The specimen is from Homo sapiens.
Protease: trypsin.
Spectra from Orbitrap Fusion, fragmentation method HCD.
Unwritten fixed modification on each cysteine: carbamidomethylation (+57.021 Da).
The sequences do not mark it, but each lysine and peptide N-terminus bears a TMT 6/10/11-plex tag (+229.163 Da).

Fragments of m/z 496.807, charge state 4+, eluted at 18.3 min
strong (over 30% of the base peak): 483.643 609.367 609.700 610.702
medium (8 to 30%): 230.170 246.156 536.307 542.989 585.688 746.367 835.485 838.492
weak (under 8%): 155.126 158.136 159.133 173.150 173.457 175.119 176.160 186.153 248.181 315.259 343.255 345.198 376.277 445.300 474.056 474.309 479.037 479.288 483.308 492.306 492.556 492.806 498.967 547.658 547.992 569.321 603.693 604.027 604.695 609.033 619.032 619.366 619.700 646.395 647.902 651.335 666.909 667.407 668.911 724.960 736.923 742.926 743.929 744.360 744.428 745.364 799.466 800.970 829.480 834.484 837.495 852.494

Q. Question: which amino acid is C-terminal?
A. Residue: lysine (K).

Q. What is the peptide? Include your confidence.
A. IFKKEDCK
Est. probability: 0.98

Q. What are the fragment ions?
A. intact tag = 230.170; a1 = 315.259; b1 = 343.255; y1 = 376.277; b5(3+) = 445.300; b6(3+) = 483.643; parent-H2O(4+) = 492.306; parent-NH3(4+) = 492.556; parent-NH3(4+) M+1 = 492.806; y6(3+) = 498.967; y2 = 536.307; y7(3+) = 547.992; y5(2+) = 569.321; y3 = 651.335; b6(2+) = 724.960